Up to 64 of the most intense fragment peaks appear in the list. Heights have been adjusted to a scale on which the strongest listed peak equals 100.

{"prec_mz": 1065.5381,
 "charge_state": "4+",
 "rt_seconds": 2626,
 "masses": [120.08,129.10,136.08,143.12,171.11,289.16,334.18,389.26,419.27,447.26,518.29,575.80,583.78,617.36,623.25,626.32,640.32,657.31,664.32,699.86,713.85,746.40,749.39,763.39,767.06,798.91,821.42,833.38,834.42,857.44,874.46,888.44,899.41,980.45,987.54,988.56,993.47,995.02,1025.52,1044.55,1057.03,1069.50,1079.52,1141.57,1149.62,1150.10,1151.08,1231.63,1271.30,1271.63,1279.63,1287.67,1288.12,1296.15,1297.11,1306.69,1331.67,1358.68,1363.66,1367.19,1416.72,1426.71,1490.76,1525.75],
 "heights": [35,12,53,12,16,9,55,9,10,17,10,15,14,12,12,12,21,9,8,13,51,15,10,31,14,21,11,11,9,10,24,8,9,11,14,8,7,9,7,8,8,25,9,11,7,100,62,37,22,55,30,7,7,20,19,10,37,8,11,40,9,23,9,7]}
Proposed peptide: VAYLPSDHDAPLFVAAEYPNVFKDEYGVYLQEVENKK picked at isotope +1
Estimated confidence: fairly high, 90%
Mods: none | Molecular formula: C198H289N45O60 | Backbone bonds with an ion: 22 of 36 | Order not fixed by the main ion series: V1-A2, P5-A10, P19-N20, F22-Y26, G27-V28, N35-K37
Fragment annotation:
ion	m/z
y3+ +NKK	389.26
y4+ +E	518.29
y5+ +V	617.36
y6+ +E	746.40
y7+ +Q	874.46
y8+ +L	987.54
y9++ +Y	575.80
y11+ +GV	1306.69
y16++	995.02
y17++ +V	1044.55
y19++ +PN	1150.10
y19+++	767.06
y20++ +Y	1231.63
y20+++	821.42
y21++ +E	1296.15
y22++ +A	1331.67
y23++ +A	1367.19
y24++ +V	1416.72
y33+++	1271.30
b2+ +VA	171.11
b3+ +Y	334.18
b4+ +L	447.26
b10+	1069.50
b11++ +P	583.78
b12+ +L	1279.63
b12++	640.32
b13+ +F	1426.71
b13++	713.85
b14+ +V	1525.75
b14++	763.39
b15++ +A	798.91
b16++ +A	834.42
y1-H2O+	129.10
y7-NH3+	857.44
y19-NH3++	1141.57
y23-NH3++	1358.68
b9-H2O+	980.45
a2+	143.12
a4+	419.27
PSDHDA internal	623.25
Imm-F	120.08
Imm-Y	136.08
y33+++ isotope	1271.63

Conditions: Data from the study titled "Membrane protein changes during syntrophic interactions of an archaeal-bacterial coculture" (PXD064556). Organisms in this study: Nitratidesulfovibrio vulgaris str. Hildenborough and Methanococcus maripaludis S2. Protease used: trypsin. The fragmentation method was HCD, and the measurements were made on Orbitrap Exploris 480.